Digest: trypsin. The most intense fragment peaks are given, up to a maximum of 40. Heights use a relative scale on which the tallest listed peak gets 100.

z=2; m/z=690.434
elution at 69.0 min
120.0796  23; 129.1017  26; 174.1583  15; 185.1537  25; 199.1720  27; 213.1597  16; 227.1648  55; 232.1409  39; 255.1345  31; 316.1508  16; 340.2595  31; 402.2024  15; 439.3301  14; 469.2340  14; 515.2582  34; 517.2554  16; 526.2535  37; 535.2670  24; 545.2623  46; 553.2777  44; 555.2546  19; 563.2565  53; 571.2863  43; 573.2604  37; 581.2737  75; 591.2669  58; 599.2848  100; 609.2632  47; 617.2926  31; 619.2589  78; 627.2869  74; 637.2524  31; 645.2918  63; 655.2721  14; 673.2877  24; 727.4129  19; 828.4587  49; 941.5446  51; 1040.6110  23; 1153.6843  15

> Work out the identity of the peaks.
y2 +GR at 232.1409, y5 +PAN[Deamidated] at 515.2582, y7 +VL at 727.4129, y8 +T at 828.4587, y9 +L at 941.5446, y10 +V at 1040.6110, b3 +IIL at 340.2595, b4 +V at 439.3301

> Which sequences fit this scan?
IILVLTVLPAN[Deamidated]GR
Match confidence: 98%

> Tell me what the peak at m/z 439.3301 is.
m/z 439.3301 is due to b4, that is, the first 4 residues (IILV), charge 1+.

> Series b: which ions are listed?
b3 and b4.